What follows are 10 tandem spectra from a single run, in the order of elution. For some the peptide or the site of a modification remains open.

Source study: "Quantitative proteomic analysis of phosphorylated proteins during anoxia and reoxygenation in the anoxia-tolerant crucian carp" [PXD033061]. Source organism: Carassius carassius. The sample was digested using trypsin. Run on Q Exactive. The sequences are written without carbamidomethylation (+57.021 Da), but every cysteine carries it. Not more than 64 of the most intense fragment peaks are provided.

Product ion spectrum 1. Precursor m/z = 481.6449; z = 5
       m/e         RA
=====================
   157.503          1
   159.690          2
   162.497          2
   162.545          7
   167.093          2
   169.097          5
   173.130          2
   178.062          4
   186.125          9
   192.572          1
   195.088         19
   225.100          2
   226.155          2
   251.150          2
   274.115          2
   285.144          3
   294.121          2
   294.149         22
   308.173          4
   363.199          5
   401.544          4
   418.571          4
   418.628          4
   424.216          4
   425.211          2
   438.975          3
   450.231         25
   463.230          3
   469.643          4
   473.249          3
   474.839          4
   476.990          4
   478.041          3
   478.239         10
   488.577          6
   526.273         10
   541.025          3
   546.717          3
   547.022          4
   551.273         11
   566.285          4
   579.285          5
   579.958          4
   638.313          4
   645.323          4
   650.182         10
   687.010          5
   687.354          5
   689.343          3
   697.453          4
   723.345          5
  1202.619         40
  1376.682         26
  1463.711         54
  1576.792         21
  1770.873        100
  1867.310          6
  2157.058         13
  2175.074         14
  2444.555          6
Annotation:
363.199  y3 +STR
450.231  y4 +S
294.149  y5^2+ +H
1202.619  y10
401.544  y10^3+
645.323  y11^2+ +S
1376.682  y12 +S
1463.711  y13 +S
488.577  y13^3+
1576.792  y14 +L
526.273  y14^3+
1770.873  y16 +GH
186.125  b2 +GK
285.144  y5-H2O^2+
723.345  y13-H2O^2+
169.097  b2-NH3
308.173  b6-H2O^2+
478.041  precursor-NH3^5+
167.093  int GH-CO
195.088  int GH
225.100  int HS
251.150  int HL
478.239  precursor-NH3^5+ iso1
Call: GKGSFRGHLSSSPQRPHHSSTR via the M+1 peak
ID confidence: very likely, 90%
Competing matches: none close

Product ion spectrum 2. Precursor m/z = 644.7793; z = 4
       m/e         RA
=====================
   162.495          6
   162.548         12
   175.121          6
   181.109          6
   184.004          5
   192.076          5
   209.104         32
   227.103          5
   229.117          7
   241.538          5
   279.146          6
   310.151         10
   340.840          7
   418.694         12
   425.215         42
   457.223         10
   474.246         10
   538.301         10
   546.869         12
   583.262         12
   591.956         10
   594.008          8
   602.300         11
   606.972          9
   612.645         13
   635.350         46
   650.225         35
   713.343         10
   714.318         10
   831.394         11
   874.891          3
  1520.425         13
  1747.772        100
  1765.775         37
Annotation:
175.121  y1 +R
425.215  y3 +YS
538.301  y4 +I
635.350  y5 +P
209.104  b2 +AH
310.151  b3 +T
457.223  b4 +F
229.117  b4^2+
713.343  b6 +QQ
1765.775  y16-H3PO4
181.109  a2
227.103  int PE
Call: AHTFQQPES[+79.9663]SHHQN[+0.9840]GSSPIYSR
ID confidence: likely, 75%
Competing matches: AHTFQQPES[+79.9663]SHHQ[+0.9840]NGSSPIYSR - long shot, 5%

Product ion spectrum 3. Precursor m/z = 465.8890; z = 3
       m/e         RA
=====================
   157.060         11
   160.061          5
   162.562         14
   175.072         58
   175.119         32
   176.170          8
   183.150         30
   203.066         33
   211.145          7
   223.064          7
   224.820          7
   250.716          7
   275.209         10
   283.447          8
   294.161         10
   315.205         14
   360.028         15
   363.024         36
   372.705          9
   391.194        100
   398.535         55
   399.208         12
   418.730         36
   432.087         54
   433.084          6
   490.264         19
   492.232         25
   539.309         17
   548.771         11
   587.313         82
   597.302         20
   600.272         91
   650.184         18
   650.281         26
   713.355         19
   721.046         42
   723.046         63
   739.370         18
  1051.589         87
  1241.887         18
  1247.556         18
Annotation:
175.119  y1 +R
391.194  y3 +SE
490.264  y4 +V
587.313  y5 +P
294.161  y5^2+
492.232  y8^2+ +KTS[+79.9663]
548.771  y9^2+ +I
597.302  y10^2+ +P
398.535  y10^3+
203.066  b2 +DS
175.072  a2
Call: DSPIKTS[+79.9663]PVSER
ID confidence: very likely, 85%
Competing matches: DSPIKT[+79.9663]SPVSER - long shot, 15%
The peaks do not settle the modification site.

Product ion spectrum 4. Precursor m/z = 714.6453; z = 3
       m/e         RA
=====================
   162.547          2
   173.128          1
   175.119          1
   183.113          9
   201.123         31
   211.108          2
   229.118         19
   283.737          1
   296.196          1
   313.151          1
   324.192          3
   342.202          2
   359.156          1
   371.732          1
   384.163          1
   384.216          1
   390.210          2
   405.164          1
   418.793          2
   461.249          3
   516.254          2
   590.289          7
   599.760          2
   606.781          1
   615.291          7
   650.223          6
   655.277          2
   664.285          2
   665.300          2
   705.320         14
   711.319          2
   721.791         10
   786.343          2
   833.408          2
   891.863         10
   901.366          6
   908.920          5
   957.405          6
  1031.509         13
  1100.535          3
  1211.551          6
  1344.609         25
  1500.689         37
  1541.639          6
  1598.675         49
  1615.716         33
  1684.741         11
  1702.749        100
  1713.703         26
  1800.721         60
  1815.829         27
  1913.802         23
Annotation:
175.119  y1 +R
390.210  y3 +SQ
461.249  y4 +A
590.289  y5 +E
705.320  y6 +D
833.408  y7 +K
1031.509  y9 +PT
516.254  y9^2+
599.760  y10^2+ +S[+79.9663]
664.285  y11^2+ +E
721.791  y12^2+ +D
1541.639  y13 +V
1598.675  y14 +G
1713.703  y15 +N[+0.9840]
1800.721  y16 +S
1913.802  y17 +I
957.405  y17^2+
229.118  b2 +EV
342.202  b3 +I
1100.535  y10-H3PO4
615.291  y11-H3PO4^2+
655.277  y11-H2O^2+
1344.609  y12-H3PO4
1500.689  y14-H3PO4
1615.716  y15-H3PO4
1702.749  y16-H3PO4
891.863  y16-H2O^2+
1815.829  y17-H3PO4
211.108  b2-H2O
324.192  b3-H2O
1211.551  b12-H3PO4
201.123  a2
359.156  int SN[+0.9840]GV
Call: EVISN[+0.9840]GVDES[+79.9663]PTKDEASQR
ID confidence: very likely, 90%
Competing matches: none close

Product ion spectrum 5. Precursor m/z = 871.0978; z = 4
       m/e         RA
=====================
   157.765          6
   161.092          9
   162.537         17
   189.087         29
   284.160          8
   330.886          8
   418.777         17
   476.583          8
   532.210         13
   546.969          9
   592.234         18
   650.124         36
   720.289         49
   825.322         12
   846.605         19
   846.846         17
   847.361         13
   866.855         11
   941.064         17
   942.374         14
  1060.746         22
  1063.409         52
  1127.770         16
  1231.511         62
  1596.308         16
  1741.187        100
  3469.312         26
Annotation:
592.234  y4
720.289  y5 +Q
1063.409  y8 +PMD
532.210  y8^2+
1231.511  y10 +PA
189.087  b2 +TS
284.160  b3-H2O
161.092  a2
Call: TSIDFS[+79.9663]ENHN[+0.9840]GNSGHSGPSRSPAPMDQPCCR via the M+1 peak
ID confidence: toss-up, 40%
Competing matches: TSIDFS[+79.9663]EN[+0.9840]HNGNSGHSGPSRSPAPMDQPCCR via the M+1 peak - long shot, 5%; TSIDFS[+79.9663]ENHNGN[+0.9840]SGHSGPSRSPAPMDQPCCR via the M+1 peak - long shot, 5%

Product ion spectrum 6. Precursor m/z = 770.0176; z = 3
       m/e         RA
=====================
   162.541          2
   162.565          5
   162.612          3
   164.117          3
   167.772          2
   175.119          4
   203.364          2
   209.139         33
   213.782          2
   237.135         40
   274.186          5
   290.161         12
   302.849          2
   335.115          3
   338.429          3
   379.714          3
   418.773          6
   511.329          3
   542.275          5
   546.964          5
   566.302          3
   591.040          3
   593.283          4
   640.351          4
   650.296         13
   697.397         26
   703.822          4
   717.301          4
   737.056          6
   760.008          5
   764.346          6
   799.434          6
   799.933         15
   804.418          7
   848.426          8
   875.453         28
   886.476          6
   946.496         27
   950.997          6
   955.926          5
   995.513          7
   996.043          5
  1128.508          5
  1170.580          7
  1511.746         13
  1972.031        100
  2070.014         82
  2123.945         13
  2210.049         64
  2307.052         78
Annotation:
175.119  y1 +R
274.186  y2 +V
804.418  y7
875.453  y8 +A
946.496  y9 +A
542.275  y10^2+ +H
1170.580  y11 +S
717.301  b13^2+
1511.746  y14-H2O
566.302  b6-H3PO4
703.822  b14-H3PO4^2+
764.346  precursor-NH3^3+
Call: S[+79.9663]PGRSVDMDISHAAQVSSEVR
ID confidence: likely, 80%
Competing matches: SPGRS[+79.9663]VDMDISHAAQVSSEVR - long shot, 10%
The peaks do not settle the modification site.

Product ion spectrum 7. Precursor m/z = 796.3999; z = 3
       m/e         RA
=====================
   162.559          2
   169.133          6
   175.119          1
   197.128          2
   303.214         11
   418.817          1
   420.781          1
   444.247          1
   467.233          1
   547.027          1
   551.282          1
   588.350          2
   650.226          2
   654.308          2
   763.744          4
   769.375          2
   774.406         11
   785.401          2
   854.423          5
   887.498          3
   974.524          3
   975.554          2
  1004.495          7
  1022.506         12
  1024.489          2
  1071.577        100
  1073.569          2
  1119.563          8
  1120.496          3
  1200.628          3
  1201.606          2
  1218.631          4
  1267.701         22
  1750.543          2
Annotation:
303.214  y2 +RK
588.350  y5 +PTS
887.498  y8 +TTP
444.247  y8^2+
974.524  y9 +S
1071.577  y10 +P
1200.628  y11 +E
774.406  b8
Call: TASNLISSAVQDEPSTTPPTSRK
ID confidence: very likely, 90%
Competing matches: none close

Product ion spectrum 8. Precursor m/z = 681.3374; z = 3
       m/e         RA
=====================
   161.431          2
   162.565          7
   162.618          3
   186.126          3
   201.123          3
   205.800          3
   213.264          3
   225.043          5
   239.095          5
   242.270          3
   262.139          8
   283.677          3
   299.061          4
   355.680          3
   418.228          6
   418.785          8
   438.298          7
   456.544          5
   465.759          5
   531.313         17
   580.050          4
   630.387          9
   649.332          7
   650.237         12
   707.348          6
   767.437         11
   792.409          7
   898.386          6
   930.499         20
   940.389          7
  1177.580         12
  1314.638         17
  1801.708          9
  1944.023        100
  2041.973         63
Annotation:
262.139  y2 +DK
418.228  y4 +GV
531.313  y5 +L
630.387  y6 +V
767.437  y7 +H
930.499  y8 +Y
465.759  y8^2+
186.126  b3^2+ +RTL
1177.580  b11-H3PO4
1314.638  b12-H3PO4
707.348  b13-H3PO4^2+
792.409  b15-H3PO4^2+
Call: RTLS[+79.9663]TSGESLYHVLGVDK
ID confidence: long shot, 25%
Competing matches: RTLSTS[+79.9663]GESLYHVLGVDK - long shot, 20%; RTLSTSGES[+79.9663]LYHVLGVDK - long shot, 20%; RTLST[+79.9663]SGESLYHVLGVDK - long shot, 10%
The peaks do not settle the modification site.

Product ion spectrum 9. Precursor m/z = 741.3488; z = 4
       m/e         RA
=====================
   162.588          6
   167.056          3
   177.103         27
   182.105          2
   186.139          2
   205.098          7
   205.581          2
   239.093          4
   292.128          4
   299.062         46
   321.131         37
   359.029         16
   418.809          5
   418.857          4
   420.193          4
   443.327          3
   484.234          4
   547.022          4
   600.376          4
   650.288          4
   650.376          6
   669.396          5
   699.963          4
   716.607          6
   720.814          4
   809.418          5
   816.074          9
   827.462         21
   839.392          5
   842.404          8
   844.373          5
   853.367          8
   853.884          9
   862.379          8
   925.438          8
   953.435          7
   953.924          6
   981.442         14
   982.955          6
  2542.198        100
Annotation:
600.376  y5
925.438  y8 +SAS[+79.9663]
981.442  y18^2+
2542.198  y24
205.098  b2 +GF
292.128  b3 +S
420.193  b5 +GA
669.396  y6-H3PO4
827.462  y8-H3PO4
839.392  y16-H2O^2+
177.103  a2
716.607  precursor-H3PO4^4+
Call: GFSGAPPLTATS[+79.9663]VEEAGTVALSAS[+79.9663]PVKEK via the M+1 peak
ID confidence: long shot, 30%
Competing matches: GFSGAPPLTATSVEEAGT[+79.9663]VALSAS[+79.9663]PVKEK via the M+1 peak - long shot, 25%
The peaks do not settle the modification site.

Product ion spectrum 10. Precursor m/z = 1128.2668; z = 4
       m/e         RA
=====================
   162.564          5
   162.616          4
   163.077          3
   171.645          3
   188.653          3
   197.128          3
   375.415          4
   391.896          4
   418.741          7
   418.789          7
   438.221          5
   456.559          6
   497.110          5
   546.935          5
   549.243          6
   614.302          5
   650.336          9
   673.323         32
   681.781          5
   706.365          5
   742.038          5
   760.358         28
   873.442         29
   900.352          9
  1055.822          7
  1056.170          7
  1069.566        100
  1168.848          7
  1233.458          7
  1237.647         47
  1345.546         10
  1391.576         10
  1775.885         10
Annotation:
760.358  y7
873.442  y8 +L
1069.566  y10 +PV
1237.647  y12 +PA
1055.822  y29^3+
673.323  b6
1345.546  b11
197.128  int PV
Call: RLSDSNFMS[+79.9663]NLPN[+0.9840]GYM[+15.9949]SDLQRPDPPQQSPAPVLSPGSQER
ID confidence: long shot, 20%
Competing matches: RLSDSNFMS[+79.9663]N[+0.9840]LPNGYM[+15.9949]SDLQRPDPPQQSPAPVLSPGSQER - long shot, 10%; RLSDSNFMS[+79.9663]NLPNGYM[+15.9949]SDLQRPDPPQ[+0.9840]QSPAPVLSPGSQER - long shot, 5%; RLSDSN[+0.9840]FMS[+79.9663]NLPNGYM[+15.9949]SDLQRPDPPQQSPAPVLSPGSQER - long shot, 5%